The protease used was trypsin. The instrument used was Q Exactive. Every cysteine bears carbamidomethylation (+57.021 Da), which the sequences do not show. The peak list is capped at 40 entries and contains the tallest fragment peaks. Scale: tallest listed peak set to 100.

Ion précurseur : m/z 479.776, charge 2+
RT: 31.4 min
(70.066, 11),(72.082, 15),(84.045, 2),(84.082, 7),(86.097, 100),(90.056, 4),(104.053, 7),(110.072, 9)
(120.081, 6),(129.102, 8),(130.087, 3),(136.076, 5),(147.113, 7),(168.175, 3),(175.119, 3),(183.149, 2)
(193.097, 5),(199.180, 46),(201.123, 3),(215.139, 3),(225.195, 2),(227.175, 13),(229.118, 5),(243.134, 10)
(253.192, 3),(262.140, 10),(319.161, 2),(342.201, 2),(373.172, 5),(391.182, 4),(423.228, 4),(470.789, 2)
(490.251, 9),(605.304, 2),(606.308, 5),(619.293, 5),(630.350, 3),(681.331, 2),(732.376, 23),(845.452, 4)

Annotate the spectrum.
{"72.08": "imm(V)", "84.05": "imm(E-H2O)", "84.08": "imm(K-NH3)", "86.10": "imm(L/I)", "129.10": "y1-H2O", "130.09": "y1-NH3", "147.11": "y1", "199.18": "a2", "201.12": "internal-EV-CO", "215.14": "internal-LE-CO", "227.18": "b2", "229.12": "internal-EV", "243.13": "internal-LE", "262.14": "y2", "342.20": "internal-LEV", "373.17": "y3-H2O", "391.18": "y3", "490.25": "y4", "619.29": "y5", "732.38": "y6"}

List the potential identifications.
LILEVEDK, 99%

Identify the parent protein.
Outer membrane protein, OMP85 family (MXAN_2323, Q1D9Y0), residues 126 to 133.

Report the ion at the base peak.
Identity of m/z 86.097: imm(L/I) - the immonium ion of leucine or isoleucine.

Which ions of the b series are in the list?
b2.

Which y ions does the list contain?
y1, y2, y3, y4, y5 and y6.